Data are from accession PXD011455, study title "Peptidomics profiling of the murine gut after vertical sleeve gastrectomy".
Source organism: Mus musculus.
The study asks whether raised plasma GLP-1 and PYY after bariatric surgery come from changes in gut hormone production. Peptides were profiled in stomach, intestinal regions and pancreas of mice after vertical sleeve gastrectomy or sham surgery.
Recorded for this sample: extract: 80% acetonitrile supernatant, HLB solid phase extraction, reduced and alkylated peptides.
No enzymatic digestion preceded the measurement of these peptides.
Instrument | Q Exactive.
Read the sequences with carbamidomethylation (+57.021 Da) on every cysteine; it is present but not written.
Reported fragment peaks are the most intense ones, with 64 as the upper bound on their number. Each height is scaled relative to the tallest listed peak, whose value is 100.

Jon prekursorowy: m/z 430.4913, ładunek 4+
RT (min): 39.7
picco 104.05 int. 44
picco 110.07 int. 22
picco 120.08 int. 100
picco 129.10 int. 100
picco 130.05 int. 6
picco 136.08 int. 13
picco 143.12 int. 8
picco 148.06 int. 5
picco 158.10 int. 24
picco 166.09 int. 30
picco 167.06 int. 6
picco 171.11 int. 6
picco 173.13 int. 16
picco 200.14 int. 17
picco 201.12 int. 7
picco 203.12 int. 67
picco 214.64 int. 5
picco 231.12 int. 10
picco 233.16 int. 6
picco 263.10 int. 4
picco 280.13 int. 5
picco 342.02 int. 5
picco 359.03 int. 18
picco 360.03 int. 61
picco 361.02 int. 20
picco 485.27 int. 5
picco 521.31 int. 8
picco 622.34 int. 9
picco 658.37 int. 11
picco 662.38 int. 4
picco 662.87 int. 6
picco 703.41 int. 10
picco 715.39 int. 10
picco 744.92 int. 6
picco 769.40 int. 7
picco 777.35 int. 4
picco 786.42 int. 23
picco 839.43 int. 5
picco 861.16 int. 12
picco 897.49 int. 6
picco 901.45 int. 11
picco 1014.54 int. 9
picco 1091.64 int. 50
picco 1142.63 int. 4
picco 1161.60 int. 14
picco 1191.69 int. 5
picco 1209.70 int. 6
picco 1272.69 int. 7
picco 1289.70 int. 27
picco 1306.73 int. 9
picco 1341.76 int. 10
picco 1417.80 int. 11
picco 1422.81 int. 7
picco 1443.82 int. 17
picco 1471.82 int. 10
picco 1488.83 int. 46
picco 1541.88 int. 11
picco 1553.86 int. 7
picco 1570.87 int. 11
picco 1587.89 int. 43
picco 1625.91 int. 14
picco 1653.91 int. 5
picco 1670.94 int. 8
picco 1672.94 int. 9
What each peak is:
| m/z | ion |
|---|---|
| 166.09 | y1 +F |
| 280.13 | y2 +N |
| 521.31 | y4 +KL |
| 658.37 | y5 +H |
| 715.39 | y6 +G |
| 786.42 | y7 +A |
| 901.45 | y8 +D |
| 1014.54 | y9 +L |
| 1161.60 | y10 +F |
| 1289.70 | y11 +K |
| 1417.80 | y12 +K |
| 1488.83 | y13 +A |
| 744.92 | y13^2 |
| 1587.89 | y14 +V |
| 231.12 | b2 +MV |
| 1553.86 | b14 |
| 263.10 | y2-NH3 |
| 769.40 | y7-NH3 |
| 1272.69 | y11-NH3 |
| 1471.82 | y13-NH3 |
| 1570.87 | y14-NH3 |
| 1422.81 | b13-NH3 |
| 203.12 | a2 |
| 143.12 | internal VA-CO |
| 171.11 | internal VA |
| 200.14 | internal AK |
| 104.05 | imm. M |
| 110.07 | imm. H |
| 120.08 | imm. F |
Candidate sequences:
- MVAKKFLDAGHKLNF (99%)
Chemical formula: C80H127N21O19S | Calculated monoisotopic mass: 1717.9338 Da | Precursor mass error: +1.3 ppm | Bond coverage: 13 of 14 | Protein match: Protein disulfide-isomerase A3 (Pdia3, P27773) | Residues: 285-299